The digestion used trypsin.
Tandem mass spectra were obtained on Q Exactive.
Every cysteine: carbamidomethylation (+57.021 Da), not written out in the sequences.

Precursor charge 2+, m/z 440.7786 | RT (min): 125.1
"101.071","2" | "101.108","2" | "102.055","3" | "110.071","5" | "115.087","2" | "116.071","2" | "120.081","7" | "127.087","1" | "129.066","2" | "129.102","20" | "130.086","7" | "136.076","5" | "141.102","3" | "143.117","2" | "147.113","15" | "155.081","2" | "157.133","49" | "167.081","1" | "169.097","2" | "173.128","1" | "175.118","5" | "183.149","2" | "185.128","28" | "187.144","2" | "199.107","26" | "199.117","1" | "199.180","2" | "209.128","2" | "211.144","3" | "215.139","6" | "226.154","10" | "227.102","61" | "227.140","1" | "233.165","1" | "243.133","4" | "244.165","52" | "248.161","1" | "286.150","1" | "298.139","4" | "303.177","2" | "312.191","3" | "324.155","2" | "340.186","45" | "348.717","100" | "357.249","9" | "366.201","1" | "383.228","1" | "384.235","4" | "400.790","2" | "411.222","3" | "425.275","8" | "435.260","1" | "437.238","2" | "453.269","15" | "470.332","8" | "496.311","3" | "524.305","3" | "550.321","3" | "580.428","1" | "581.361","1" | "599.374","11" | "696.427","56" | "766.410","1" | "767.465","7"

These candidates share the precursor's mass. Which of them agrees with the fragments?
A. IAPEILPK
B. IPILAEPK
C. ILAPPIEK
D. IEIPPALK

Selected: A, IAPEILPK. Count of matched b and y ions: 12 for A, 5 for B, 3 for C and 6 for D.

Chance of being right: 99%
Marked peaks: 101.108 immonium K; 102.055 immonium E; 129.102 y1-H2O; 130.086 y1-NH3; 141.102 int(AP-CO); 147.113 y1; 157.133 a2; 169.097 int(AP); 183.149 int(LP-CO); 185.128 b2; 199.107 int(PE-CO); 211.144 int(LP); 215.139 int(EI-CO); 226.154 y2-H2O; 227.102 int(PE); 227.140 y2-NH3; 243.133 int(EI); 244.165 y2; 298.139 int(APE); 340.186 int(PEI); 348.717 y6++; 357.249 y3; 383.228 a4; 384.235 y7++; 411.222 b4; 453.269 int(PEIL); 470.332 y4; 496.311 a5; 524.305 b5; 550.321 int(PEILP); 581.361 y5-H2O; 599.374 y5; 696.427 y6; 767.465 y7